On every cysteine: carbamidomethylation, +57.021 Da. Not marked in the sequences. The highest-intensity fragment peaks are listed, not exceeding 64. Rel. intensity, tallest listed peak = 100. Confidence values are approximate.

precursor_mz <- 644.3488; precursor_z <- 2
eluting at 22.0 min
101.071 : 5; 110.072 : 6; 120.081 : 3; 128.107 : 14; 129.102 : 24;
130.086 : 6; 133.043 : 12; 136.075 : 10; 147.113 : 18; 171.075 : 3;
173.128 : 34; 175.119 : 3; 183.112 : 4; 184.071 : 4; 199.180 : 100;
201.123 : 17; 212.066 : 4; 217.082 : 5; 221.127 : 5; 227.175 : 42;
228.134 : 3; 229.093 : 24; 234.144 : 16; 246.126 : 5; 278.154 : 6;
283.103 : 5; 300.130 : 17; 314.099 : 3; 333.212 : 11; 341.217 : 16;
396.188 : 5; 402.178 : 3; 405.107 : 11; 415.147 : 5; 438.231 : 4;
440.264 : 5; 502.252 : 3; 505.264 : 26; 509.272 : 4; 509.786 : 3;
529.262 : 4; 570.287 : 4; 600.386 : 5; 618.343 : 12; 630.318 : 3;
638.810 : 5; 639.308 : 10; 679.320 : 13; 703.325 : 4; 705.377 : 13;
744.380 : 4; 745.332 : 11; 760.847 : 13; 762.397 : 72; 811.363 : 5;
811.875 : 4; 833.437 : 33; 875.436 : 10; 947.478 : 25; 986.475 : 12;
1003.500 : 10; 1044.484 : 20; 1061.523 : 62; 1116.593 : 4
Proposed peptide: LINNAGSLGDVSK, 0.99
Modifications: none; Molecular formula: C54H94N16O20; Calculated mass: 1286.6830 Da; Intensity explained: 71%; Taxon: Homo sapiens; Precursor neutral mass: 1286.683 Da; Order not fixed by the main ion series: G9-D10
Assignments: a2 (199.18); y8 (762.40); y11 (1061.52); b2 (227.18); internal SL-CO (173.13); y9 (833.44); y5 (505.26); y10 (947.48); y1-H2O (129.10); internal NN (229.09); y11-NH3 (1044.48); y1 (147.11); internal NNA (300.13); internal SL (201.12); y2 (234.14); b3 (341.22); y7 (705.38); y6 (618.34); y3 (333.21); y1-NH3 (130.09); y8-H2O (744.38); b4-NH3 (438.23); internal SL-H2O (183.11); b5-NH3 (509.27); internal IN (228.13)

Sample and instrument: Organism(s): Homo sapiens. Sample conditions: run type: fraction series; strain: Hep3B; material: cells; health: hepatocellular carcinoma; method: Q Exactive, data-dependent LC-MS/MS; fraction: fraction 7. The peptide ions were fragmented by HCD.